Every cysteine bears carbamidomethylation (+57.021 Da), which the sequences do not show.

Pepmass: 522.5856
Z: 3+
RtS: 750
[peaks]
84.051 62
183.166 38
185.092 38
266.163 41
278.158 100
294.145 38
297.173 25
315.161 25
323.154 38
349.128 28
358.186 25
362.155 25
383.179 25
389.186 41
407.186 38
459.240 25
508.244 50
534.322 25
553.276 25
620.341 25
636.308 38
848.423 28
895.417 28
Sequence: M(ox)PIQTNQTQTEMK, 0.90
Molecular formula: C63H108N18O24S2 | Precursor error: +7.9 ppm | Backbone bonds with an ion: 4 of 12
Peak assignments:
278.158: y2+
358.186: b3+
389.186: y3-H2O+
508.244: y4+
636.308: y5+

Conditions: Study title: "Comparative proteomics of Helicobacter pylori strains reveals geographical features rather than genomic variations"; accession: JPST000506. Sample details: organism: Helicobacter pylori. The protease used was trypsin.